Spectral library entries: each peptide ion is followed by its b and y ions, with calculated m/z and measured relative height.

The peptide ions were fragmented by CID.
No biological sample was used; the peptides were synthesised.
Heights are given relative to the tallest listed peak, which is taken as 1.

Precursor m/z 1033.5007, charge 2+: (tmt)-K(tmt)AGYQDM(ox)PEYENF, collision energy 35
561.32,0.38 [b6(2+)]
587.43,0.13 [b1]
634.84,0.10 [b7(2+)]
658.47,0.05 [b2]
715.49,0.36 [b3]
747.89,0.26 [b9(2+)]
798.33,0.36 [y6]
829.42,0.23 [b10(2+)]
878.55,0.10 [b4]
893.94,0.67 [b11(2+)]
945.37,0.21 [y7]
950.96,0.72 [b12(2+)]
1006.61,0.15 [b5]
1121.64,1.00 [b6]
1268.67,0.38 [b7]
1494.77,0.03 [b9]

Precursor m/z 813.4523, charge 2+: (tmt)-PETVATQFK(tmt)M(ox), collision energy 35
456.27,0.20 [b2]
557.31,0.20 [b3]
656.38,0.20 [b4]
727.42,0.20 [b5]
730.93,1.00 [b9(2+)]
899.49,0.10 [y5]
956.53,0.10 [b7]
970.52,0.20 [y6]
1103.59,0.10 [b8]
1170.64,0.10 [y8]

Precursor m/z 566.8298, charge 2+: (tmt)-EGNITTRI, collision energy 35
288.20,0.02 [y2]
359.21,0.18 [b1]
389.25,0.05 [y3]
416.23,0.04 [b2]
490.30,0.26 [y4]
501.28,1.00 [b7(2+)]
530.28,0.29 [b3]
603.38,0.06 [y5]
643.36,0.41 [b4]
717.43,0.05 [y6]
744.41,0.38 [b5]
774.45,0.33 [y7]
845.46,0.19 [b6]

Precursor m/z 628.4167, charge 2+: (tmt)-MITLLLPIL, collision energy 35
245.19,0.01 [y2]
342.24,0.54 [y3]
455.32,0.11 [y4]
568.41,0.02 [y5]
688.43,0.02 [b4]
801.51,0.14 [b5]
914.59,1.00 [b6]
1011.65,0.01 [b7]

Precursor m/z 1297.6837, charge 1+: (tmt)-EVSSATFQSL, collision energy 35
458.28,0.12 [b2]
545.31,0.13 [b3]
632.35,0.17 [b4]
703.38,0.35 [b5]
804.43,0.42 [b6]
840.41,0.01 [y8]
939.48,0.03 [y9]
951.50,0.38 [b7]
1079.56,1.00 [b8]
1166.59,0.53 [b9]

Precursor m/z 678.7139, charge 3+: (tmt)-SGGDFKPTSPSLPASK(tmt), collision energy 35
267.68,0.01 [y3(2+)]
316.20,0.14 [y4(2+)]
317.20,0.01 [b1]
372.74,0.03 [y5(2+)]
376.28,0.11 [y1]
411.22,0.02 [b6(2+)]
463.31,0.10 [y2]
464.79,0.09 [y7(2+)]
508.30,0.05 [y8(2+)]
510.27,0.03 [b8(2+)]
534.34,0.14 [y3]
546.27,0.06 [b4]
553.79,0.13 [b9(2+)]
558.83,0.01 [y9(2+)]
602.31,0.05 [b10(2+)]
607.35,0.20 [y10(2+)]
631.40,1.00 [y4]
645.83,0.11 [b11(2+)]
693.34,0.43 [b5]
702.37,0.78 [b12(2+)]
744.48,0.04 [y5]
750.90,0.08 [b13(2+)]
786.42,0.10 [b14(2+)]
802.45,0.23 [y13(2+)]
821.44,0.17 [b6]
829.93,0.03 [b15(2+)]
830.96,0.05 [y14(2+)]
831.51,0.03 [y6]
859.47,0.02 [y15(2+)]
928.57,0.13 [y7]
1015.60,0.02 [y8]
1019.54,0.03 [b8]
1106.57,0.07 [b9]
1213.70,0.03 [y10]
1403.74,0.06 [b12]

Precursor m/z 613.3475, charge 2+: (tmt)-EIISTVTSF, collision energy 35
253.12,0.22 [y2]
354.17,0.41 [y3]
453.23,0.07 [y4]
472.30,0.04 [b2]
554.28,0.33 [y5]
585.38,0.26 [b3]
641.31,0.11 [y6]
672.41,0.07 [b4]
754.40,0.04 [y7]
773.46,0.11 [b5]
872.53,1.00 [b6]
973.58,0.48 [b7]
1060.61,0.04 [b8]

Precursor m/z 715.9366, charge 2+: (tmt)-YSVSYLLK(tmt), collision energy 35
376.28,0.93 [y1]
393.23,0.46 [b1]
480.27,0.58 [b2]
489.36,0.76 [y2]
579.33,0.51 [b3]
602.44,0.59 [y3]
666.37,0.57 [b4]
765.51,0.43 [y4]
829.43,0.45 [b5]
852.54,1.00 [y5]
942.51,0.70 [b6]
951.61,0.35 [y6]
1038.64,0.82 [y7]
1055.60,0.52 [b7]

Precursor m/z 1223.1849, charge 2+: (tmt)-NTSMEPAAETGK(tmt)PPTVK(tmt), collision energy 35
376.28,0.08 [y1]
445.26,0.04 [b2]
475.34,0.05 [y2]
532.29,0.09 [b3]
576.39,0.07 [y3]
643.42,0.03 [y8(2+)]
663.33,0.09 [b4]
673.44,0.09 [y4]
743.46,0.01 [y10(2+)]
770.50,1.00 [y5]
792.38,0.45 [b5]
827.50,0.19 [y12(2+)]
838.44,0.10 [b12(2+)]
886.97,0.03 [b13(2+)]
889.43,0.03 [b6]
892.02,0.02 [y13(2+)]
957.54,0.02 [y14(2+)]
960.47,0.08 [b7]
986.02,0.01 [b15(2+)]
1031.50,0.07 [b8]
1127.76,0.05 [y6]
1160.55,0.12 [b9]
1184.78,0.10 [y7]
1261.59,0.04 [b10]
1285.82,0.13 [y8]
1318.61,0.03 [b11]
1414.87,0.05 [y9]
1485.90,0.04 [y10]
1653.99,0.17 [y12]
1675.87,0.31 [b12]
1783.04,0.02 [y13]

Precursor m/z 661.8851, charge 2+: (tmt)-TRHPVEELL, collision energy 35
331.22,0.01 [b1]
361.22,0.01 [b4(2+)]
410.75,0.08 [b5(2+)]
475.27,0.20 [b6(2+)]
487.32,0.07 [b2]
539.80,1.00 [b7(2+)]
596.34,0.86 [b8(2+)]
624.38,0.08 [b3]
699.39,0.04 [y6]
820.50,0.03 [b5]
836.45,0.03 [y7]
949.54,0.02 [b6]
992.55,0.01 [y8]
1078.58,0.03 [b7]